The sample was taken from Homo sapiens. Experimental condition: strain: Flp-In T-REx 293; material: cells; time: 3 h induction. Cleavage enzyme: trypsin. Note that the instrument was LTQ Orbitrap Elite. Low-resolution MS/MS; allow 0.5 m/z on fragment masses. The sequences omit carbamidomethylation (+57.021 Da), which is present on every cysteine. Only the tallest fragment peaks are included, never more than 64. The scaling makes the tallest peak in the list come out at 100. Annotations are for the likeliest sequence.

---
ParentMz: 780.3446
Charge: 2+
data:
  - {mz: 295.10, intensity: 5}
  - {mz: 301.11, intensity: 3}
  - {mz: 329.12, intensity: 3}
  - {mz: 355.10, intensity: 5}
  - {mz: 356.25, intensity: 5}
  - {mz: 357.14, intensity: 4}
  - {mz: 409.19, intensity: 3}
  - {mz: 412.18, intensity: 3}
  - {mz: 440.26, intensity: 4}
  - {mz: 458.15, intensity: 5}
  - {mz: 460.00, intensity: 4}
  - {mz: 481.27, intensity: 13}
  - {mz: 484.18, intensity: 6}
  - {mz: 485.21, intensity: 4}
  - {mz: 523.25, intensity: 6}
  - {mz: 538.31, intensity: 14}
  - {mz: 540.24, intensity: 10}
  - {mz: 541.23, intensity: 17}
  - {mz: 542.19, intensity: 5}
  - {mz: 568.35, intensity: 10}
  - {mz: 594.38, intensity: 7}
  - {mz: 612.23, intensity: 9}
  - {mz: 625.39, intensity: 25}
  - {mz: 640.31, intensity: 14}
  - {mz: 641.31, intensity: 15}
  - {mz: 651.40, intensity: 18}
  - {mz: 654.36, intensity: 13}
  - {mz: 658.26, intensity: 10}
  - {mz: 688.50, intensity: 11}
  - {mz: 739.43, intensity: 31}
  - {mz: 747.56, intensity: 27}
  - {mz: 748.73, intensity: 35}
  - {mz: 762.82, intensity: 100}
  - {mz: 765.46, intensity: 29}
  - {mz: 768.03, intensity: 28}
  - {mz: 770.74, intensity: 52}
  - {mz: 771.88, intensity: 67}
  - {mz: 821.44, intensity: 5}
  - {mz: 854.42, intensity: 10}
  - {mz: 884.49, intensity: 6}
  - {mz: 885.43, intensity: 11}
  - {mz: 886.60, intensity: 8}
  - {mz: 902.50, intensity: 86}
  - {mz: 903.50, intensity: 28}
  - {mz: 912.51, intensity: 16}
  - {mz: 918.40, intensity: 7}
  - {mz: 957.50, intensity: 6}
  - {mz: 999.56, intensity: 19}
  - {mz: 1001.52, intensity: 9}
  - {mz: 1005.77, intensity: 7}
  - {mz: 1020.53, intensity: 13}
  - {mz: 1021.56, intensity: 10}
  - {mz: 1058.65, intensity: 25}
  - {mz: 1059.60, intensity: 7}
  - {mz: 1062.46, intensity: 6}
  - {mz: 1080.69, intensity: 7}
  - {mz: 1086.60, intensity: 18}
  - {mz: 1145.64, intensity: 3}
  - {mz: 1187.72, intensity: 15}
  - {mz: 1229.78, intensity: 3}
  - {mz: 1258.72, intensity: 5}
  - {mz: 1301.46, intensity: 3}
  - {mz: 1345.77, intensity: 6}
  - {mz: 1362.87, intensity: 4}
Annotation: [(295.10, "y3"), (355.10, "b3-H2O"), (356.25, "b3-NH3"), (481.27, "y4"), (484.18, "b4-H2O"), (541.23, "b5-H2O"), (568.35, "y5"), (594.38, "y11^2"), (625.39, "y6"), (640.31, "b6-H2O"), (641.31, "b6-NH3"), (651.40, "y12^2"), (658.26, "b6"), (739.43, "y7"), (821.44, "b7"), (884.49, "y8-H2O"), (885.43, "y8-NH3"), (902.50, "y8"), (903.50, "y8+i"), (918.40, "b8-NH3"), (1001.52, "y9"), (1058.65, "y10"), (1059.60, "y10+i"), (1062.46, "b10-NH3"), (1187.72, "y11")]
Candidate peptides: {"EENEGVYNGSWGGR[Label:13C(6)]": 0.99}
Error: +0.2 ppm
Cleavages seen: 10 of 13
Stretches of unproven order: G12-R14